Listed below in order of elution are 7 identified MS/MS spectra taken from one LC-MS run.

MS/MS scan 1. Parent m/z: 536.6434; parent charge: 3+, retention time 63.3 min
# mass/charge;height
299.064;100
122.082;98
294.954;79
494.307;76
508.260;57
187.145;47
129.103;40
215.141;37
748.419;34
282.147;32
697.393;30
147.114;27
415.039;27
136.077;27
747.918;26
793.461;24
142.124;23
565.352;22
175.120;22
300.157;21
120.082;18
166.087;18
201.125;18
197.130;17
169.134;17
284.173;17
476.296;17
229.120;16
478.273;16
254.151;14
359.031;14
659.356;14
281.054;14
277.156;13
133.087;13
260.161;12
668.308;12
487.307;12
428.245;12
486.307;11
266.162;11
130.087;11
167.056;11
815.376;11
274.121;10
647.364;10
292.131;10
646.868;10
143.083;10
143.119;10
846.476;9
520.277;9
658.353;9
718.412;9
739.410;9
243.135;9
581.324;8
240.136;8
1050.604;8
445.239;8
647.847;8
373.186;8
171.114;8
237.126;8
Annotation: y4 = 494.31, a2 = 187.15, y1-H2O = 129.10, b2 = 215.14, y13++ iso1 = 748.42, y12++ = 697.39, y1 = 147.11, y13++ = 747.92, y7 = 793.46, y5 = 565.35, int. DIA = 300.16, b2-H2O = 197.13, y2 = 284.17, y2-H2O = 266.16, y1-NH3 = 130.09, y11++ iso1 = 647.36, y11++ = 646.87, y13-NH3++ = 739.41, y10-H2O++ = 581.32, y9 = 1050.60
Proposed peptide: ITTLEEKDIAPLHK (prob. 99%)
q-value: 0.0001
From protein: Secreted protein, putative (8033134, B7PY91)
Protein's organism: Ixodes scapularis
Stretches of unproven order: L4-E5, E6-K7, D8-I9, P11-L12

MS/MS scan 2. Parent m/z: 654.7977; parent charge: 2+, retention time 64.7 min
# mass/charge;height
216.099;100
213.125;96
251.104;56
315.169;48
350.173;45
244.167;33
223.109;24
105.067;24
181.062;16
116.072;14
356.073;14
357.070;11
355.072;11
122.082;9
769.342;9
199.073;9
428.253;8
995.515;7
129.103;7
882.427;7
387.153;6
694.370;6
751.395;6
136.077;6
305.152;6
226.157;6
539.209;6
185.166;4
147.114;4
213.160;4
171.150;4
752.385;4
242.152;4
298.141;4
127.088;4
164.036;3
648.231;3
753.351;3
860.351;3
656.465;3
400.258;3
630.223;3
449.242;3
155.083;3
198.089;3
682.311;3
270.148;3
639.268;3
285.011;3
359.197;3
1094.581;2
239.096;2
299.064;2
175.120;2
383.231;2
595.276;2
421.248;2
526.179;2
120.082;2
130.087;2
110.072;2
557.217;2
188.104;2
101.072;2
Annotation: y2 = 213.13, b2 = 251.10, b3 = 350.17, a2 = 223.11, y1 = 116.07, int. PSSD = 387.15, imm(Y) = 136.08, int. PSSDC[+57.0215]T = 648.23, y8 = 860.35, b4 = 449.24, int. VVPS = 383.23, a4 = 421.25
Proposed peptide: SYVVPSSDC[+57.0215]TPP (prob. 90%)
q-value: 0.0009
Stretches of unproven order: S1-Y2, P5-T10

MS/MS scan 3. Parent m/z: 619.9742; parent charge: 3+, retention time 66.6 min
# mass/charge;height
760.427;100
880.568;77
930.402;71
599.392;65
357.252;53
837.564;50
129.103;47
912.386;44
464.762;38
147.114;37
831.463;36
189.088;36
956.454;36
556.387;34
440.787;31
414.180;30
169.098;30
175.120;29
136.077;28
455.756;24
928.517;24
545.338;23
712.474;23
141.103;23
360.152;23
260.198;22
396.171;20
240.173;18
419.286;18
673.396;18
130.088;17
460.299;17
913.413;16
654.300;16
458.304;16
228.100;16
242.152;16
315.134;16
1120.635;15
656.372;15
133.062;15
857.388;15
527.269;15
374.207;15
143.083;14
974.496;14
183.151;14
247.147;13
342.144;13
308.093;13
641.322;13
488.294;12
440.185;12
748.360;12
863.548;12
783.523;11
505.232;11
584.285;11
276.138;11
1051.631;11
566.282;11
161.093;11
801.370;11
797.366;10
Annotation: y7 = 760.43, b9 = 930.40, y3 = 357.25, y1-H2O = 129.10, b9-H2O = 912.39, y9++ = 464.76, y1 = 147.11, y8 = 831.46, int. ST = 189.09, b3 = 414.18, int. PA = 169.10, y9-H2O++ = 455.76, y9 = 928.52, y5 = 545.34, int. PA-CO = 141.10, y2 = 260.20, b3-H2O = 396.17, y6 = 673.40, y1-NH3 = 130.09, y4 = 458.30, y6-NH3 = 656.37, b4 = 527.27, b10-H2O++ = 505.23, b5 = 584.29, b5-H2O = 566.28, int. ST-CO = 161.09, b8-H2O = 797.37
Proposed peptide: EFHLGSSGDPASQSTPIK (prob. 99%)
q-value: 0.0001
Stretches of unproven order: E1-H3, S6-D9

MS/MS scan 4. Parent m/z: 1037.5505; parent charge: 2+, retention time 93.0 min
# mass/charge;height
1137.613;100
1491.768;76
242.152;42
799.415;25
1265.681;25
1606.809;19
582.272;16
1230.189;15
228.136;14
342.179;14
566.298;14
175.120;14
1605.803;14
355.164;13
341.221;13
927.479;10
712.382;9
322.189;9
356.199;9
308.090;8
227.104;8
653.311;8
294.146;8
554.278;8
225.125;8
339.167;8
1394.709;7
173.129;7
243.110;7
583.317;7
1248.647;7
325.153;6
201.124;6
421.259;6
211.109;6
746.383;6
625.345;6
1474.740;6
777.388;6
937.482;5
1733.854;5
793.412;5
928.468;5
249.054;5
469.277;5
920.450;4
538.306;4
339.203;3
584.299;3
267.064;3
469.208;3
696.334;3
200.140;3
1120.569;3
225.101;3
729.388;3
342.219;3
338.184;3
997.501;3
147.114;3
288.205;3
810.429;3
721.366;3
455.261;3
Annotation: y10 = 1137.61, y13 = 1491.77, b2 = 242.15, y7 = 799.42, y11 = 1265.68, y14 iso1 = 1606.81, int. QV = 228.14, int. VQN = 342.18, b5-NH3 = 566.30, y1 = 175.12, y14 = 1605.80, int. PEQ = 355.16, b3 = 341.22, y8 = 927.48, y6 = 712.38, y2 = 322.19, int. PE = 227.10, b2-NH3 = 225.13, y12 = 1394.71, int. QN = 243.11, b5 = 583.32, y11-NH3 = 1248.65, y3 = 421.26, y13++ = 746.38, y5 = 625.35, y13-NH3 = 1474.74, b8 = 937.48, y15 = 1733.85, b4 = 469.28, b8-NH3 = 920.45, int. QPL = 339.20, int. QNPE = 469.21, int. QV-CO = 200.14, y10-NH3 = 1120.57
Proposed peptide: LQVQNPEQPLQSSGFVFR (prob. 99%)
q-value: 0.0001
From protein: Hemelipoglycoprotein, putative (IscW_ISCW014675, B7QIL0)
Protein's organism: Ixodes scapularis
Stretches of unproven order: L1-Q2, P9-L10, G14-F15

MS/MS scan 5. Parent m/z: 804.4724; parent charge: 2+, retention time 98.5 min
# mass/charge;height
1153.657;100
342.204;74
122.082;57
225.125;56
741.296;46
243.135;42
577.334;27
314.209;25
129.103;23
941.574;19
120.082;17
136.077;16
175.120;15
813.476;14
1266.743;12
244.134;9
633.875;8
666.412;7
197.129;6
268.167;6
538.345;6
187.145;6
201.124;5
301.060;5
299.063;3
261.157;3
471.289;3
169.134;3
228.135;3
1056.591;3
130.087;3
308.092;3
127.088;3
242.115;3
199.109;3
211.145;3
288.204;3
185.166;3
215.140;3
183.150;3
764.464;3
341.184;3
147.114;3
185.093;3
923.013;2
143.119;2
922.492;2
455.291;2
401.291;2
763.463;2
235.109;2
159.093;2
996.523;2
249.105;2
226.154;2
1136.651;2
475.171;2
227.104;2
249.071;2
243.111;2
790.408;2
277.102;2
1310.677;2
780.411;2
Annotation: y9 = 1153.66, b3 = 342.20, b2-H2O = 225.13, b2 = 243.14, y9++ = 577.33, a3 = 314.21, y7 = 941.57, imm(F) = 120.08, y1 = 175.12, y6 = 813.48, y10 = 1266.74, y10++ = 633.88, y5 = 666.41, y4 = 538.35, y7++ = 471.29, y8 = 1056.59, int. IP = 211.15, y2 = 288.20, a2 = 215.14, int. IP-CO = 183.15, int. PDK = 341.18, b4 = 455.29, y3 = 401.29
Proposed peptide: [+42.0106]-SLVIPDKFQHILR (prob. 99%)
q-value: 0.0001
Stretches of unproven order: S1-L2

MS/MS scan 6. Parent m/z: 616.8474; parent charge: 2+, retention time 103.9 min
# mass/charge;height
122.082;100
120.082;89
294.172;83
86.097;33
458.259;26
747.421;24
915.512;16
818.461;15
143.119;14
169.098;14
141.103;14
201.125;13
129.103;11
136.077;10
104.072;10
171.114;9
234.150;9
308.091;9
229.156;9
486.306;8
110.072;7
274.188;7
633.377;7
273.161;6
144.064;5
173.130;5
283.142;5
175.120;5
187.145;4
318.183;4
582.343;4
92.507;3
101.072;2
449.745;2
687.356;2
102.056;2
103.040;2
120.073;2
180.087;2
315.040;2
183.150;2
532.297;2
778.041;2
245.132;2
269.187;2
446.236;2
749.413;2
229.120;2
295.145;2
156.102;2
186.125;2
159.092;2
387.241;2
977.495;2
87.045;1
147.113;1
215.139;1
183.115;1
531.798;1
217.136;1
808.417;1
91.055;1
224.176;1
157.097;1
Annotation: imm(F) = 120.08, imm(L/I) = 86.10, y8++ = 458.26, y6 = 747.42, y8 = 915.51, y7 = 818.46, a2 = 143.12, int. PA = 169.10, int. PA-CO = 141.10, b2 = 171.11, y2 = 229.16, y4 = 486.31, y5 = 633.38, int. PAN = 283.14, b3 = 318.18, y8-NH3++ = 449.75, y9++ iso1 = 532.30, int. FP = 245.13, y9++ = 531.80, int. FP-CO = 217.14
Proposed peptide: GLFPANFTRPI (prob. 99%)
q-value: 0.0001
Stretches of unproven order: G1-L2, T8-R9, P10-I11

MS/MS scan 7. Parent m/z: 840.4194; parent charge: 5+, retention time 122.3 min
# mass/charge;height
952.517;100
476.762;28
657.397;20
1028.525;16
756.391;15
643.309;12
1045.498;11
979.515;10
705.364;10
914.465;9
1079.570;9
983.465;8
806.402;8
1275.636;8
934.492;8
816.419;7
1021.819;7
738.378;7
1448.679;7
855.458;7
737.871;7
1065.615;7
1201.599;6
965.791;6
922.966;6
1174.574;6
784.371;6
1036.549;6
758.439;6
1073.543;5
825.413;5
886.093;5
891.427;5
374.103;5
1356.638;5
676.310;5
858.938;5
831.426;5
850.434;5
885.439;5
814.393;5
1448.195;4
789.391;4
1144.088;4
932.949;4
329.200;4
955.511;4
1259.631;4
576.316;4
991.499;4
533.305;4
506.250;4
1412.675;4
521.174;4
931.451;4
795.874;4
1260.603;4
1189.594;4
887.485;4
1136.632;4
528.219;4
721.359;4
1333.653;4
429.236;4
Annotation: y8 = 952.52, y8++ = 476.76, y6 = 756.39, y5 = 643.31, int. PVIHEE = 705.36, b24+++ = 983.47, y6-H2O = 738.38, y7 = 855.46, b10 = 1174.57, b22+++ = 891.43, int. PQSPHE = 676.31, b15++ = 932.95, int. PVIHE = 576.32, y9++ = 533.31, y4 = 506.25, y10 = 1136.63, int. PFSFIE = 721.36
Proposed peptide: THPQSPHEIFHYDFKPFSFIESFENALPVIHEETK (prob. 90%)
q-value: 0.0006
From protein: Putative vitellogenin-1 (A0A4D5RFE2)
Protein's organism: Ixodes scapularis
Stretches of unproven order: T1-F10, H11-K15, P16-S22, F23-E24, E32-K35

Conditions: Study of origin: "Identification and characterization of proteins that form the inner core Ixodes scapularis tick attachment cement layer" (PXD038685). Organisms in this study: Ixodes scapularis and Oryctolagus cuniculus. The study identifies proteins forming the inner core layer of Ixodes scapularis attachment cement, aiming to find targets whose disruption would prevent tick feeding. Cement was isolated by laser-capture microdissection from cryosections of rabbit skin biopsies at sites where adult female ticks had been attached for 6 h or 24 h, and proteins were identified by LC-MS/MS, with unfed tick mouthparts used for comparison. Sample conditions: extract: urea protein extract, trypsin digest. The peptides result from digestion with trypsin. The measurements were made on Q Exactive HF.